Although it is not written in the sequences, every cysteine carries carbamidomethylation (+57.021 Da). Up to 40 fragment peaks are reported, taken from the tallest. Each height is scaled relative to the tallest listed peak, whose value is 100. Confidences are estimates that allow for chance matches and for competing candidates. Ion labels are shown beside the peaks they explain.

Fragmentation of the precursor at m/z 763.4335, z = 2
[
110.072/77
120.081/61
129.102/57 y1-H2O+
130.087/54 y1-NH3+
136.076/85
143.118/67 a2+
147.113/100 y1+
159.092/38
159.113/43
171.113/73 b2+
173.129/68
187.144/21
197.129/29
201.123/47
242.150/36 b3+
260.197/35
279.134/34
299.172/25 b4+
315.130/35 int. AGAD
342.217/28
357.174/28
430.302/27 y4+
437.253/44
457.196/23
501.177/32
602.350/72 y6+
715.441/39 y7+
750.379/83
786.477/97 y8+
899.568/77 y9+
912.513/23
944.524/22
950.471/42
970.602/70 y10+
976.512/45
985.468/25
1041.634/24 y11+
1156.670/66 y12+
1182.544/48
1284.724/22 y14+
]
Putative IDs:
1. GLAGADAALALGDLAVK: 99%
Modifications: none | Molecular formula: C67H116N18O22 | Calculated monoisotopic mass: 1524.8512 Da | Intensity explained: 49% | Measured neutral mass: 1524.852 Da | Order not fixed by the main ion series: G1-L2, G12-D13, L14-V16

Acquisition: The sample was digested using trypsin. Fragment peaks have been charge-reduced to 1+ wherever their charge could be determined.